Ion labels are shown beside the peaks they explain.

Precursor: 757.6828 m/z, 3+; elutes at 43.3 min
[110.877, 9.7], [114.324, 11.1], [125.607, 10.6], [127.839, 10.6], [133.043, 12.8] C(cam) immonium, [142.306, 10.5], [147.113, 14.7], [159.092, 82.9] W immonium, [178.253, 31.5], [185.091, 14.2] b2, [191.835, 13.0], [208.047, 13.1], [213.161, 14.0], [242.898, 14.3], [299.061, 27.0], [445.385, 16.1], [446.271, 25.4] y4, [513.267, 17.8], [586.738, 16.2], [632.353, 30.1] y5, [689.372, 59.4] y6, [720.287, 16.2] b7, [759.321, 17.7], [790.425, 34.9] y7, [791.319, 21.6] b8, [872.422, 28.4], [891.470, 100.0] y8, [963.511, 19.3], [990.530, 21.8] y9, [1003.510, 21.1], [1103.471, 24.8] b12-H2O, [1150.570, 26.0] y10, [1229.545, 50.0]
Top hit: PSASDDFAAGTTC(+57.02)VTTGWGLTR 0.90
Modified residues: carbamidomethylation on C13
Chemical formula: C96H147N27O35S
Mass error: -0.3 ppm
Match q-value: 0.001
Observed mass: 2270.027 Da
Specificity: one end was not made by the enzyme
Residues the ladder does not order: P1-S2, A3-F7, A9-T12, G19-R22

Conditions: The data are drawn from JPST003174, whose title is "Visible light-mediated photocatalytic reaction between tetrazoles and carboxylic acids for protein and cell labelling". Proteins were cut into peptides with trypsin. Tandem mass spectra were obtained by HCD.